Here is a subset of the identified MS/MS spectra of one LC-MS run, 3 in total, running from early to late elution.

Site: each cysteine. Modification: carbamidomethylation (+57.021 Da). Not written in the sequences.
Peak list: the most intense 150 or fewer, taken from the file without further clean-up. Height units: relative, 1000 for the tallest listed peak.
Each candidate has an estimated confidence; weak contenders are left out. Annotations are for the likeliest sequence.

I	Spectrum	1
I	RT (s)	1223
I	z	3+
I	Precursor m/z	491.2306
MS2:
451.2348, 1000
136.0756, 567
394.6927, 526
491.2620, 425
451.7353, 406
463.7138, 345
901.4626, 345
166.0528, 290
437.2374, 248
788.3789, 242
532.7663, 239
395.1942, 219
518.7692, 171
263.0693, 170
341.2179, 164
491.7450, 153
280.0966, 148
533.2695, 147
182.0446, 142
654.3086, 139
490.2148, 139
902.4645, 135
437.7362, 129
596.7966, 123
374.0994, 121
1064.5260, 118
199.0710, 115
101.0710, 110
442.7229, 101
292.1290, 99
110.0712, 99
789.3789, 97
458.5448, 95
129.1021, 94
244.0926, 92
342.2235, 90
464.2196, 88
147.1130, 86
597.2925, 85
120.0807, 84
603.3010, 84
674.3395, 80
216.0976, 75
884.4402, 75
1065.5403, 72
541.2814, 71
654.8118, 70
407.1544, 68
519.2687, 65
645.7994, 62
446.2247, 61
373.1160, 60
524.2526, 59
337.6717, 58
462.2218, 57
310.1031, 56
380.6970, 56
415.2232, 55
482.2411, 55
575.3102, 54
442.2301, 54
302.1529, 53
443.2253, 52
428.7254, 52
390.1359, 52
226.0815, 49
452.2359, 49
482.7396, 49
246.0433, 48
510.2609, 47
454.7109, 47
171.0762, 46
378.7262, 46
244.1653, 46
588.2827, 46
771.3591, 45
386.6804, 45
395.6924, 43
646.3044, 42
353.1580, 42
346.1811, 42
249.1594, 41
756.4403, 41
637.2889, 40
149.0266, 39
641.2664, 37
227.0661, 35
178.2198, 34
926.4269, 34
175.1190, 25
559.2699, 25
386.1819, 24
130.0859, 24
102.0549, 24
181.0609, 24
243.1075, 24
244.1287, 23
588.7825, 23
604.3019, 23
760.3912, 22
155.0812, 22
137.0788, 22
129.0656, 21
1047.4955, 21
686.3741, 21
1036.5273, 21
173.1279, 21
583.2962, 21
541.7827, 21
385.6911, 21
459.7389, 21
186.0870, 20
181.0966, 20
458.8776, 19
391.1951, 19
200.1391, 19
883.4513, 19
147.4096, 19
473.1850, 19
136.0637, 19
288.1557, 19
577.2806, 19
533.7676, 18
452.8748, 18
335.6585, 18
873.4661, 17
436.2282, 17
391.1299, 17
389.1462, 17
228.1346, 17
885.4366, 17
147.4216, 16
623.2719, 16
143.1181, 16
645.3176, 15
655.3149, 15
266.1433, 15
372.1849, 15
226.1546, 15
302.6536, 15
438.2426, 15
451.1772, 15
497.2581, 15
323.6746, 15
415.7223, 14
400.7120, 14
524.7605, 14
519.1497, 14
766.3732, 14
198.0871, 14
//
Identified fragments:
y1 +M[Oxidation]	166.0528
y2 +N	280.0966
b2 +TN	216.0976
b3 +H	353.1580
b5 +HL	603.3010
b5^2	302.1529
b6 +A	674.3395
b6^2	337.6717
b7 +N	788.3789
b7^2	394.6927
b8 +L	901.4626
b8^2	451.2348
b9 +Y	1064.5260
b9^2	532.7663
b10^2 +Q	596.7966
y1-64	102.0549
y2-17	263.0693
y3-17	391.1299
b2-18	198.0871
b2-17	199.0710
b4-17	473.1850
b7-17	771.3591
b7-18^2	385.6911
b7-17^2	386.1819
b8-18	883.4513
b8-17	884.4402
b8-18^2	442.2301
b8-17^2	442.7229
b9-17	1047.4955
b9-17^2	524.2526
b10-17^2	588.2827
a5	575.3102
a7	760.3912
a8	873.4661
a9	1036.5273
int(AN)	186.0870
int(NL-28)	200.1391
int(NL)	228.1346
int(QN)	243.1075
int(YQ)	292.1290
int(NLY)	391.1951
int(HLAN)	436.2282
Q immonium	101.0710
H immonium	110.0712
Y immonium	136.0756
Y immonium+i	137.0788
b5^2+i	302.6536
b7^2+i	395.1942
b7^2+2i	395.6924
b8-17^2+i	443.2253
b8^2+i	451.7353
b8^2+2i	452.2359
b9-17^2+i	524.7605
b9^2+i	533.2695
b9^2+2i	533.7676
b10-17^2+i	588.7825
b10^2+i	597.2925
b5+i	604.3019
b7+i	789.3789
b8-17+i	885.4366
b8+i	902.4645
b9+i	1065.5403
Possible sequences:
* TNHHLANLYQNM[Oxidation] (0.99)
Molecular formula: C62H94N20O20S | Explained intensity: 57% | Neutral mass: 1470.670 Da

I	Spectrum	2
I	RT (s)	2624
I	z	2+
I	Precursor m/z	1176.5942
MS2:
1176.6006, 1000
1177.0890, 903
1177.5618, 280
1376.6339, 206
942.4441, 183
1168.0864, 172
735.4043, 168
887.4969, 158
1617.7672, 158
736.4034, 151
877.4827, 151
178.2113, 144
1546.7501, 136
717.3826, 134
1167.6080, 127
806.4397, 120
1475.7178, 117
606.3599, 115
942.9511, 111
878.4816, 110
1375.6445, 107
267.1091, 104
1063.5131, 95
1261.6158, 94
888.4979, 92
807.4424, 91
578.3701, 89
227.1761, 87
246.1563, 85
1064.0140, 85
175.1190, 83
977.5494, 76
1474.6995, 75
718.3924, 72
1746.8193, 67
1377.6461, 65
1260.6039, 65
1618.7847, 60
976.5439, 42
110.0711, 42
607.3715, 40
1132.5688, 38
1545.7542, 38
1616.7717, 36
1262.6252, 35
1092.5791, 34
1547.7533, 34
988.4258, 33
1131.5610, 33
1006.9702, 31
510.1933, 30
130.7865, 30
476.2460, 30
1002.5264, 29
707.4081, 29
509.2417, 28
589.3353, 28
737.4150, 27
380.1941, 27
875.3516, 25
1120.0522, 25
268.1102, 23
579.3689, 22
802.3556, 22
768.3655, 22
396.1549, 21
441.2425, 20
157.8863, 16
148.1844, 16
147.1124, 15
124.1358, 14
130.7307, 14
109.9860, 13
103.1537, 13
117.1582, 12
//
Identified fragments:
y1 +R	175.1190
y2 +A	246.1563
y4 +TE	476.2460
y5 +L	589.3353
y7 +GA	717.3826
y9 +AV	887.4969
y10 +D	1002.5264
y11 +E	1131.5610
y12 +E	1260.6039
y13 +D	1375.6445
y14 +V	1474.6995
y15 +A	1545.7542
y16 +A	1616.7717
b2 +LL	227.1761
b5 +LEH	606.3599
b6 +E	735.4043
b7 +A	806.4397
b8 +A	877.4827
b9 +V	976.5439
b14^2	768.3655
a5	578.3701
a6	707.4081
int(EH)	267.1091
int(LEH)	380.1941
int(EHE)	396.1549
int(LEHE)	509.2417
H immonium	110.0711
int(EH)+i	268.1102
a5+i	579.3689
b5+i	607.3715
y7+i	718.3924
b6+i	736.4034
b6+2i	737.4150
b7+i	807.4424
b8+i	878.4816
y9+i	888.4979
b9+i	977.5494
y11+i	1132.5688
y12+i	1261.6158
y12+2i	1262.6252
y13+i	1376.6339
y13+2i	1377.6461
y14+i	1475.7178
y15+i	1546.7501
y15+2i	1547.7533
y16+i	1617.7672
y16+2i	1618.7847
Possible sequences:
* LLLEHEAAVDEEDAVGALTEAR with an M+1 precursor (0.99)
Molecular formula: C100H163N27O38 | Explained intensity: 50% | Neutral mass: 2351.174 Da (M+1 peak)

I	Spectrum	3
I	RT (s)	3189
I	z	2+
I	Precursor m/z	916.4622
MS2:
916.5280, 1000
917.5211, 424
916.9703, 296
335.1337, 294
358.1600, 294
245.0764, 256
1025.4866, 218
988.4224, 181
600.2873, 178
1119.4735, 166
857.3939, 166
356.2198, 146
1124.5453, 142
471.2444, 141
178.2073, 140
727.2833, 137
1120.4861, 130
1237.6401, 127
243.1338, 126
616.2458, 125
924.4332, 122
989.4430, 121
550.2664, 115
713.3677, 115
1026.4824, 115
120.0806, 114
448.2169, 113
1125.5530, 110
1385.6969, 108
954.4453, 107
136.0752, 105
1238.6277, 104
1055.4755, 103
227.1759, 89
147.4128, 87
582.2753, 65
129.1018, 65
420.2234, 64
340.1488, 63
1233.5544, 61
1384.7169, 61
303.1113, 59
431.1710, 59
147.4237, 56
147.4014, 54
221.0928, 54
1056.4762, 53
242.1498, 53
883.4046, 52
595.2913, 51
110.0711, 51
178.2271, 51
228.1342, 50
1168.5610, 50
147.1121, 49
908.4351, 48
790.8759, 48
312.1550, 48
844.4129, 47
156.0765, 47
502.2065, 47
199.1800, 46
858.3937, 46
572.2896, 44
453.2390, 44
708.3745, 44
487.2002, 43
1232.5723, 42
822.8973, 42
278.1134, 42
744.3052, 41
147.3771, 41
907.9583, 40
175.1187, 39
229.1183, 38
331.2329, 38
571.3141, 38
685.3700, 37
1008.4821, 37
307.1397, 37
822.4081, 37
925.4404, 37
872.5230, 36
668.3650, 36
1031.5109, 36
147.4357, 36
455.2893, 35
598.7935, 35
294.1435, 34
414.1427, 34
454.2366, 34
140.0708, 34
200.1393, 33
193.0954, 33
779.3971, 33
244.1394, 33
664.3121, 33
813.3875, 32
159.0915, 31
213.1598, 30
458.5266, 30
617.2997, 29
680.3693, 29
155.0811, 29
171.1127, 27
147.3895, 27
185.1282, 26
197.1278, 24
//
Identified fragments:
y6	617.2997
y8 +HE	883.4046
y9 +A	954.4453
y10 +A	1025.4866
y11 +V	1124.5453
y12 +L	1237.6401
y13 +F	1384.7169
b2 +GY	221.0928
b3 +N	335.1337
b4 +L	448.2169
b5 +F	595.2913
b6 +L	708.3745
b15^2	822.4081
y2-18	171.1127
b15-18^2	813.3875
a2	193.0954
a3	307.1397
a4	420.2234
a6	680.3693
precursor-17^2	907.9583
int(VAA)	242.1498
H immonium	110.0711
F immonium	120.0806
Y immonium	136.0752
b15^2+i	822.8973
y10+i	1026.4824
y11+i	1125.5530
y12+i	1238.6277
Possible sequences:
* GYNLFLVAAHEFGHSLG (0.99)
Molecular formula: C86H122N22O23 | Explained intensity: 24% | Neutral mass: 1830.910 Da

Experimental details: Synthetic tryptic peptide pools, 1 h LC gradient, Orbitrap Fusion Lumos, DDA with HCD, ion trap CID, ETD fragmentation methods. Recorded for this sample: run type: standard; material: synthetic tryptic peptide pool. Ions fragmented via HCD. Origin: chemical peptide synthesis.